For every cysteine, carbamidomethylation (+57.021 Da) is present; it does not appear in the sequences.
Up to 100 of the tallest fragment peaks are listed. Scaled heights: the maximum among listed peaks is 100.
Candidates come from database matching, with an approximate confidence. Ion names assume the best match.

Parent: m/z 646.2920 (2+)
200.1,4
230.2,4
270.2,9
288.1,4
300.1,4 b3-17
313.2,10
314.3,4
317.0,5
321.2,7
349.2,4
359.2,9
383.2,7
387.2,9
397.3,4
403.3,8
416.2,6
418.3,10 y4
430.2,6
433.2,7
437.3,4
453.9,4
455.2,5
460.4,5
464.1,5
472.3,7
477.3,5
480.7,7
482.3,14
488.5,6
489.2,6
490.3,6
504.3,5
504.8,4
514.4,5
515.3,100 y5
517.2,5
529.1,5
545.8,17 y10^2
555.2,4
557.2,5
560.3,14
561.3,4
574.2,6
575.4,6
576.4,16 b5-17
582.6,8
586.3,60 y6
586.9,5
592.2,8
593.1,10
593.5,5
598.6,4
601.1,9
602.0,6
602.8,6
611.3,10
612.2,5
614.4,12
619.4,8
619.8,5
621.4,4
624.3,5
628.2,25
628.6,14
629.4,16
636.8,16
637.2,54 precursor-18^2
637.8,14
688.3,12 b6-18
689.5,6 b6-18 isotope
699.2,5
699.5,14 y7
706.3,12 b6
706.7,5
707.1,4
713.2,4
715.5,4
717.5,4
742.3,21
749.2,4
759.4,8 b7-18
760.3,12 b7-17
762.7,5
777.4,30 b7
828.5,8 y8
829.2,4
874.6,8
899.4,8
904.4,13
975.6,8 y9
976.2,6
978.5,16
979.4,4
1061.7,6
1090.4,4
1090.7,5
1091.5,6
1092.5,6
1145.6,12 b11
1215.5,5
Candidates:
1. SNDM[Oxidation]ELAPEAAK | very high
Calculated monoisotopic mass: 1290.5762 Da
Share of listed intensity explained: 40%
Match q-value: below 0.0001
Protein: Pyruvate phosphate dikinase AMP/ATP-binding domain-containing protein (AB1Y20_016563, A0AB34IA73)
Residues: 791-802
Taxon: Prymnesium parvum
Neutral mass: 1290.569 Da
Residues whose order the peaks leave open: S1-N2, E9-A11

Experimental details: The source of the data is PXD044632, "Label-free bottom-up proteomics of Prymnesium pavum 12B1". Species: Prymnesium parvum. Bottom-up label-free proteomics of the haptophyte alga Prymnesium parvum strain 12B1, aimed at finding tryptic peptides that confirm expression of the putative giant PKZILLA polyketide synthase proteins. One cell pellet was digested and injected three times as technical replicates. The sample: strain: 12B1; material: lyophilized cell pellet; extract: tryptic peptides (urea/SDS lysate). The proteins were cleaved with trypsin. These are CID spectra acquired on Orbitrap Fusion. Fragment m/z values are accurate only to about 0.5.